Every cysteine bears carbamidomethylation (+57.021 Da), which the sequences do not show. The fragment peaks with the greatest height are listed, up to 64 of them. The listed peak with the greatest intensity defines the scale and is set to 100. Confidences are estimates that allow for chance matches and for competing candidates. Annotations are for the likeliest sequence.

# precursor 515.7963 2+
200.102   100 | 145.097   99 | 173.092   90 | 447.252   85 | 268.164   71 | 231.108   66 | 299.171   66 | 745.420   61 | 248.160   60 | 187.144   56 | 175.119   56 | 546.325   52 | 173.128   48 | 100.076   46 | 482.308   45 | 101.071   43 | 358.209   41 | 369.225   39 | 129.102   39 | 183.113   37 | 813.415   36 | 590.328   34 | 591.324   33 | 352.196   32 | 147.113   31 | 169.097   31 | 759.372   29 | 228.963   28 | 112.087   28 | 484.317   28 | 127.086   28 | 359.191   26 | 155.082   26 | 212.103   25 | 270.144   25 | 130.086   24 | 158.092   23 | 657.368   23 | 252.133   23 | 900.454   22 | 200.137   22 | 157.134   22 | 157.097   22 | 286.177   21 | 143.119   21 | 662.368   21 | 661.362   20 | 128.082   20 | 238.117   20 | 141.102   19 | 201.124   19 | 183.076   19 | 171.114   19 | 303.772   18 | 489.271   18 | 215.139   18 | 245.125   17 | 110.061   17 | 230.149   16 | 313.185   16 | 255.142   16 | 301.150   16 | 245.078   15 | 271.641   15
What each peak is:
147.113	y(1)
248.160	y(2)
447.252	y(4)
546.325	y(5)
745.420	y(7)
173.092	b(2)
286.177	b(3)
129.102	y(1)-H2O
130.086	y(1)-NH3
230.149	y(2)-H2O
358.209	y(3)-H2O
359.191	y(3)-NH3
155.082	b(2)-H2O
268.164	b(3)-H2O
145.097	a(2)
299.171	int. AQV
301.150	int. AQT
313.185	int. IAQ
101.071	imm. Q
Best candidate: ATIAQVAQTK, 0.99
Chemical formula: C44H79N13O15 | Theoretical neutral mass: 1029.5819 Da | Matched intensity: 40% | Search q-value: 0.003 | Source protein: Phosphoacetylglucosamine mutase (nst, Q9VTZ4) | Protein's organism: Drosophila melanogaster | Precursor neutral mass: 1029.578 Da

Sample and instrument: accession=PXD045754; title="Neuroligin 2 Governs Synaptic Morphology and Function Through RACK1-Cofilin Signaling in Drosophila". Taxon: Drosophila melanogaster. Sample conditions: extract: affinity pull-down. Protease used: trypsin. How were the spectra acquired? On Q Exactive, using HCD.